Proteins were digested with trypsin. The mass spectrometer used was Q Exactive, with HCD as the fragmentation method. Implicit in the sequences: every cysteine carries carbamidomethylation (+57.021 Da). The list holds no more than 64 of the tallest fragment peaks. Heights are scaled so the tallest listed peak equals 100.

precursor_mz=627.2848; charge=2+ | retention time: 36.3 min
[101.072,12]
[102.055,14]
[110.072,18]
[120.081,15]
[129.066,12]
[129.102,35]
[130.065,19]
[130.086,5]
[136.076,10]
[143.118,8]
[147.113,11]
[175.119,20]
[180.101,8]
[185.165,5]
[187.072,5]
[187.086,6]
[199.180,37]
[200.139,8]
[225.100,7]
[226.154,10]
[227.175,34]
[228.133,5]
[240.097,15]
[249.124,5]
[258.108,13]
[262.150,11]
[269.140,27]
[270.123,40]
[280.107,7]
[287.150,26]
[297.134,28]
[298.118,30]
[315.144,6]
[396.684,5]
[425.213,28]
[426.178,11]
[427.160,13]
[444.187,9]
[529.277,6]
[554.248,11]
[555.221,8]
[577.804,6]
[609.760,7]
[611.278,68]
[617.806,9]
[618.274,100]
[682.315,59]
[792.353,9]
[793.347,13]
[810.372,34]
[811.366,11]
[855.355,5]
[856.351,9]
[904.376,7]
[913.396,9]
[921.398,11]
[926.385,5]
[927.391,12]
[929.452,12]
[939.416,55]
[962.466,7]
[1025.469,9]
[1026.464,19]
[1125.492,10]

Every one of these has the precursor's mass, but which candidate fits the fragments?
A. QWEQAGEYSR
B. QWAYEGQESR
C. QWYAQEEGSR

A, that is, QWEQAGEYSR. A count of matched b and y ions gives 10 for A, 5 for B and 5 for C.

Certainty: 90%
Fragment assignments: 101.07 (a1), 102.06 (imm(E)), 129.07 (int. AG), 136.08 (imm(Y)), 175.12 (y1), 187.07 (int. GE), 240.10 (int. EQ-H2O), 258.11 (int. EQ), 262.15 (y2), 287.15 (a2), 297.13 (b2-H2O), 298.12 (b2-NH3), 315.14 (b2), 396.68 (y7-H2O^2), 425.21 (y3), 426.18 (b3-H2O), 427.16 (b3-NH3), 444.19 (b3), 555.22 (b4-NH3), 611.28 (y5), 618.27 (precursor-H2O^2), 682.32 (y6), 793.35 (y7-NH3), 810.37 (y7), 921.40 (y8-H2O), 939.42 (y8), 1125.49 (y9)